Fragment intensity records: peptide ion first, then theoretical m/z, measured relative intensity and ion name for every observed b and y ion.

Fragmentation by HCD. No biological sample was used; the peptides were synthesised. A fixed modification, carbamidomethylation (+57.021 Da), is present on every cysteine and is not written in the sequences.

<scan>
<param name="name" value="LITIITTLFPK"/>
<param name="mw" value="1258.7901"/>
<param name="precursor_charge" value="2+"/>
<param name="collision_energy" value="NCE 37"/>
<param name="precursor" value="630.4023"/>
<mz>147.113 227.175 244.166 328.223 391.234 441.307 504.318 605.366 706.413 819.497 932.582 1033.629 1146.713</mz>
<RelativeIntensity>168 692 999 434 445 55 78 125 321 407 132 313 29</RelativeIntensity>
<label>"y1" "b2" "y2" "b3" "y3" "b4" "y4" "y5" "y6" "y7" "y8" "y9" "y10"</label>
</scan>

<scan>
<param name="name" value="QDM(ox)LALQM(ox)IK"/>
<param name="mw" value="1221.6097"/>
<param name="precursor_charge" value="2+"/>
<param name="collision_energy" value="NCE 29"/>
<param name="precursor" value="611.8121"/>
<mz>147.113 244.093 260.197 391.128 407.232 490.269 504.212 535.291 575.249 648.375 688.333 719.412 832.496 963.427 979.531 1094.558</mz>
<RelativeIntensity>205 164 129 186 262 27 63 301 60 894 20 999 348 60 160 83</RelativeIntensity>
<label>"y1" "b2" "y2" "b3" "y3" "y8^2" "b4" "y4" "b5" "y5" "b6" "y6" "y7" "b8" "y8" "y9"</label>
</scan>

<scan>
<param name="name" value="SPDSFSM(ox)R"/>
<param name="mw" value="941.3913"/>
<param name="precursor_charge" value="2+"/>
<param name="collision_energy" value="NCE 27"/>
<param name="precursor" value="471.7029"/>
<mz>175.119 185.092 278.631 300.119 322.147 322.154 379.661 387.151 409.186 428.187 534.219 556.255 643.287 758.314 768.287 855.367</mz>
<RelativeIntensity>30 261 17 213 29 29 18 63 188 999 18 211 347 532 14 34</RelativeIntensity>
<label>"y1" "b2" "y4^2" "b3" "y5^2" "y2" "y6^2" "b4" "y3" "y7^2" "b5" "y4" "y5" "y6" "b7" "y7"</label>
</scan>

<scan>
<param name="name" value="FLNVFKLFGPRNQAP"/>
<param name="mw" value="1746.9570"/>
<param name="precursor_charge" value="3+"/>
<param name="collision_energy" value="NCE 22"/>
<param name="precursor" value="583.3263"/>
<mz>116.071 187.108 261.160 341.685 370.196 375.203 431.763 474.271 505.297 564.320 621.340 637.854 682.363 687.388 717.406 739.385 744.410 749.434 781.436 800.952 816.954 862.519 886.453 999.537 1009.587</mz>
<RelativeIntensity>546 39 207 11 9 88 9 46 8 11 21 120 25 202 9 41 689 15 351 52 999 15 15 8 10</RelativeIntensity>
<label>"y1" "y2" "b2" "y6^2" "y7^2" "b3" "b7^2" "b4" "b8^2" "y10^2" "b5" "y11^2" "y6" "y12^2" "b12^2" "y7" "y13^2" "b6" "b13^2" "y14^2" "b14^2" "b7" "y8" "y9" "b8"</label>
</scan>

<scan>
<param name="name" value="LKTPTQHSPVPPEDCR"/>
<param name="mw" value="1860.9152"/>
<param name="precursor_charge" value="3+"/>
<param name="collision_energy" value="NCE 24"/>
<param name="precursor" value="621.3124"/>
<mz>242.186 335.150 343.234 387.166 447.246 485.227 528.743 545.306 661.301 676.272 760.352 764.394 773.325 806.452 810.875 893.484 969.446 1089.605</mz>
<RelativeIntensity>228 145 82 999 143 48 55 476 123 125 278 74 651 42 659 54 197 222</RelativeIntensity>
<label>"b2" "y2" "b3" "y6^2" "b8^2" "y8^2" "y9^2" "b10^2" "y11^2" "y5" "y13^2" "b14^2" "y6" "b7" "y14^2" "b8" "y8" "b10"</label>
</scan>

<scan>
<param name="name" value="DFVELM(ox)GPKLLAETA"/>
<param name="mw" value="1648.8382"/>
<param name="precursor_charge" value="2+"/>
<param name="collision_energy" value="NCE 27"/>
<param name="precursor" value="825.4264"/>
<mz>191.103 263.103 320.145 362.171 391.182 491.214 504.266 517.255 573.797 604.298 630.339 665.857 694.379 730.379 751.333 780.903 808.355 842.498 899.520 1033.502 1046.555 1146.586 1159.639 1259.670 1288.682 1330.708 1387.750 1459.750</mz>
<RelativeIntensity>999 542 136 361 70 360 35 44 114 208 118 209 31 172 216 209 94 125 338 52 292 193 146 303 150 209 27 238</RelativeIntensity>
<label>"y2" "b2" "y3" "b3" "y4" "b4" "y5" "b9^2" "b10^2" "b5" "b11^2" "b12^2" "y13^2" "b13^2" "b6" "b14^2" "b7" "y8" "y9" "b9" "y10" "b10" "y11" "b11" "y12" "b12" "y13" "b13"</label>
</scan>

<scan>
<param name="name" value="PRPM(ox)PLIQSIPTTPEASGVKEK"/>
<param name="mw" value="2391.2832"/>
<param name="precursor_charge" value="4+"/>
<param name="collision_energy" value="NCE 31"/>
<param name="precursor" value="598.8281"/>
<mz>147.113 249.628 254.161 298.155 354.697 404.250 411.239 415.222 472.756 475.268 498.249 518.784 523.280 560.340 562.309 573.804 575.326 622.330 647.372 678.872 708.386 718.409 722.388 786.417 821.470 842.959 847.452 944.505 1036.561 1045.552 1146.600 1243.653</mz>
<RelativeIntensity>77 82 61 91 260 41 110 118 174 142 201 150 99 32 27 37 38 999 35 74 179 82 57 81 173 43 38 356 45 63 32 184</RelativeIntensity>
<label>"y1" "b4^2" "b2" "b5^2" "b6^2" "y3" "b7^2" "y12^3" "y9^2" "b8^2" "b4" "b9^2" "y10^2" "y5" "y16^3" "y11^2" "b10^2" "y12^2" "y6" "y13^2" "b6" "y7" "y14^2" "y15^2" "b7" "y16^2" "y8" "y9" "b9" "y10" "y11" "y12"</label>
</scan>

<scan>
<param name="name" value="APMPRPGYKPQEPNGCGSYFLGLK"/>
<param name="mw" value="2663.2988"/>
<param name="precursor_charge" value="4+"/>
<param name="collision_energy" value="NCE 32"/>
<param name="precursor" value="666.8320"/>
<mz>147.113 169.097 260.197 300.138 317.218 370.721 430.302 483.915 499.766 522.763 540.937 553.292 577.371 653.321 656.821 676.843 725.369 740.434 782.390 785.372 789.063 810.901 827.466 832.744 833.898 865.095 870.429 884.488 890.917 919.427 962.943 998.524 1044.518 1101.540 1215.583 1312.635 1352.678</mz>
<RelativeIntensity>375 360 106 72 549 79 456 25 31 107 82 71 716 43 87 191 43 639 222 54 205 329 350 215 41 122 124 999 48 146 58 171 169 172 30 86 48</RelativeIntensity>
<label>"y1" "b2" "y2" "b3" "y3" "y6^2" "y4" "b13^3" "b9^2" "y9^2" "b15^3" "b5" "y5" "y17^3" "y12^2" "b12^2" "b13^2" "y6" "b14^2" "y14^2" "y21^3" "b15^2" "y7" "y22^3" "y15^2" "y23^3" "b8" "y8" "b16^2" "b17^2" "b18^2" "b9" "y9" "y10" "y11" "y12" "b12"</label>
</scan>

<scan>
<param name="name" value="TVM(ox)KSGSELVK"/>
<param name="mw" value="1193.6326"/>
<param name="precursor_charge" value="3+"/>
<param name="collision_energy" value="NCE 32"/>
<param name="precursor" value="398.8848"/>
<mz>147.113 201.123 246.181 359.265 424.248 497.766 547.300 563.286 632.361 719.393 847.488</mz>
<RelativeIntensity>999 297 369 157 107 350 113 70 188 597 223</RelativeIntensity>
<label>"y1" "b2" "y2" "y3" "y8^2" "y9^2" "y10^2" "b5" "y6" "y7" "y8"</label>
</scan>

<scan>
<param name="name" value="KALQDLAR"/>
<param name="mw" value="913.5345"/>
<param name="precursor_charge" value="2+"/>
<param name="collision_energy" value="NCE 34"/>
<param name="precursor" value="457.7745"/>
<mz>175.119 200.139 246.156 301.666 313.223 335.200 358.208 359.240 393.727 474.267 556.309 602.326 669.393 715.410 740.430 786.447</mz>
<RelativeIntensity>385 146 91 7 88 2 25 493 3 295 47 451 12 780 10 999</RelativeIntensity>
<label>"y1" "b2" "y2" "y5^2" "b3" "b6^2" "y6^2" "y3" "y7^2" "y4" "b5" "y5" "b6" "y6" "b7" "y7"</label>
</scan>

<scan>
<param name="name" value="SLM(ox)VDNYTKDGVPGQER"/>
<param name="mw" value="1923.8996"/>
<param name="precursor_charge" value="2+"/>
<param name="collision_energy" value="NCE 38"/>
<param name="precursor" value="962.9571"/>
<mz>175.119 201.123 348.159 586.294 742.384 857.411 985.506 1086.554 1249.617 1478.687</mz>
<RelativeIntensity>250 204 184 999 847 440 274 341 86 185</RelativeIntensity>
<label>"y1" "b2" "b3" "y5" "y7" "y8" "y9" "y10" "y11" "y13"</label>
</scan>